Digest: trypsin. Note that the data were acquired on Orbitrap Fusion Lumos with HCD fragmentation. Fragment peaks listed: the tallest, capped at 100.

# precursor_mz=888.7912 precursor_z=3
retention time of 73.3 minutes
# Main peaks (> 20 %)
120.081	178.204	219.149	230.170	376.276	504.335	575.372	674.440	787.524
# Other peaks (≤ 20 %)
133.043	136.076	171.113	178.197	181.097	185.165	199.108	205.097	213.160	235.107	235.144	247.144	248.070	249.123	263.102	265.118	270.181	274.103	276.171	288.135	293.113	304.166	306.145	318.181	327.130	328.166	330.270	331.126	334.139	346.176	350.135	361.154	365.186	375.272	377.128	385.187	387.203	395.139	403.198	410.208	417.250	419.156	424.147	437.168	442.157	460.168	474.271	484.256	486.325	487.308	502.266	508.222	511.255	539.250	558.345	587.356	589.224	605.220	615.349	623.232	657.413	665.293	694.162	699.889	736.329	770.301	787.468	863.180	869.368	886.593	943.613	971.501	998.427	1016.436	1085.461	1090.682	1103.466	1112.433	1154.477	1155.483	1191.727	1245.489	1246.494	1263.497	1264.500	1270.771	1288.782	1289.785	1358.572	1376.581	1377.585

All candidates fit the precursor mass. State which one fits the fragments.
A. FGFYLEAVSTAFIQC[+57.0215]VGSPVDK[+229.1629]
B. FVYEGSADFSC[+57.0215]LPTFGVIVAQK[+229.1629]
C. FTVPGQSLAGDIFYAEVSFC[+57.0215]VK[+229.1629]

B
Matches (b and y ions) = 2 for A, 18 for B and 3 for C.

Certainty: near certain
Ions assigned:
mz,ion
575.37,y3
674.44,y4
504.34,y2
376.28,y1
787.52,y5
120.08,Imm-F
230.17,cleaved tag
219.15,a2
943.61,y7
403.20,PTFG internal
247.14,b2
181.10,PT-H2O internal
487.31,y2-NH3
869.37,b8
136.08,Imm-Y
1289.79,y10 isotope
502.27,PTFGV internal
171.11,VA internal
1288.78,y10
293.11,YE internal
199.11,PT internal
185.17,VI-CO internal
328.17,PTF-H2O internal
350.14,YEG internal
213.16,VI internal
615.35,PTFGVI internal
410.21,b3
886.59,y6
1090.68,y8
265.12,YE-CO internal
133.04,Imm-C(cam)
1377.59,b12 isotope
539.25,b4
304.17,FGV internal
331.13,GSAD internal
1376.58,b12
558.35,y3-NH3
1016.44,b9
1191.73,y9
486.33,y2-H2O
1264.50,b11 isotope
665.29,b6-H2O
1085.46,b10-H2O
270.18,GVI internal
1103.47,b10
248.07,SC[+57.0215] internal
508.22,FSC[+57.0215]L internal
657.41,y4-NH3
998.43,b9-H2O
1358.57,b12-H2O
274.10,EGS internal
205.10,FG internal
1263.50,b11
249.12,TF internal
334.14,ADF internal
235.11,FS internal
377.13,FSC[+57.0215]-H2O internal
361.15,SC[+57.0215]L internal
417.25,FGVI internal
346.18,PTF internal
395.14,FSC[+57.0215] internal
437.17,YEGS internal
1270.77,y10-H2O
288.14,TFG-H2O internal
306.15,TFG internal
1245.49,b11-H2O
736.33,b7-H2O
511.26,a4
263.10,DF internal